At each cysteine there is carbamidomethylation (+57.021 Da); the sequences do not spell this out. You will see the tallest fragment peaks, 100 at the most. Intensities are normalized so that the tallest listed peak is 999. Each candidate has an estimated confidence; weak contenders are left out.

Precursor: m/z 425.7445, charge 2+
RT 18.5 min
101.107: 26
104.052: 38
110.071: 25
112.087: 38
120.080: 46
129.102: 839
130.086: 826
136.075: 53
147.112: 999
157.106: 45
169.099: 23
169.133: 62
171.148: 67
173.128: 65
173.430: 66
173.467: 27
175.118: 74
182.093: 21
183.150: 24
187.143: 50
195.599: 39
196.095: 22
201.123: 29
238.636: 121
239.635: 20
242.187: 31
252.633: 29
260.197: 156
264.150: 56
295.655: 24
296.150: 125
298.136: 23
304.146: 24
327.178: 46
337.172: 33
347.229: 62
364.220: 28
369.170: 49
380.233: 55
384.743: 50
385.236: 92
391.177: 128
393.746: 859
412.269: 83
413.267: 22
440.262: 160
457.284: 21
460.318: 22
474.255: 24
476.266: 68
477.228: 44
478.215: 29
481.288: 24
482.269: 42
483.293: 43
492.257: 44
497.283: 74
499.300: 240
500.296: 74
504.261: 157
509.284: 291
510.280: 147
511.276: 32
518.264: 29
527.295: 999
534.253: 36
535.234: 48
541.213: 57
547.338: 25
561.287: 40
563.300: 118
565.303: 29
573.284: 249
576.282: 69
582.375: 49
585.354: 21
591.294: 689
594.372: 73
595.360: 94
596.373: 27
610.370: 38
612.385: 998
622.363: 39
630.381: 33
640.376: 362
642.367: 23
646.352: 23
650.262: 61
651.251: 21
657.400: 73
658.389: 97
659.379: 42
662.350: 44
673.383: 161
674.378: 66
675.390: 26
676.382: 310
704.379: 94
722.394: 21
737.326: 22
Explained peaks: y1+ at 147.112, y2+ at 260.197, y3+ at 347.229, y4+ at 460.318, y5+ at 547.338, b2+ at 304.146, b3+ at 391.177, b4+ at 504.261, b4++ at 252.633, b5+ at 591.294, b5++ at 296.150, b6+ at 704.379, y1-H2O+ at 129.102, y1-NH3+ at 130.086, y2-H2O+ at 242.187, y6-CH4SO+ at 630.381, y6-H2O+ at 676.382, b3-CH4SO+ at 327.178, b4-CH4SO+ at 440.262, b5-CH4SO+ at 527.295, b5-H2O+ at 573.284, b6-CH4SO+ at 640.376, a4+ at 476.266, a5+ at 563.300, p-CH4SO++ at 393.746, imm(K) at 101.107, imm(M) at 104.052, imm(R-NH3) at 112.087
Peptide matches:
#1 RM[+15.9949]SLSIK, very high, 98%
Modifications: oxidation on M2
Elemental formula: C35H67N11O11S
Explained intensity: 61%
Backbone bonds with an ion: 5 of 6
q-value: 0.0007
Protein: DNA-directed RNA polymerase subunit alpha (rpoA, Q8RE44)
Position in protein: 98-104
Order not shown by the fragments: R1-M2

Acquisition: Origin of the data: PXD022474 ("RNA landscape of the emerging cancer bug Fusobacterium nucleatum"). Taxon: Fusobacterium nucleatum subsp. nucleatum ATCC 23726. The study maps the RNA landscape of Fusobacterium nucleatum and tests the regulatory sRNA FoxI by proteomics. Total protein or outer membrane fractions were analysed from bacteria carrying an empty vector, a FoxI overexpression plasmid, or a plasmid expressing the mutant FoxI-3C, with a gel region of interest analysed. Sample details: strain: ATCC 23726. The digesting enzyme was trypsin. Instrument: Orbitrap Fusion; fragmentation: HCD.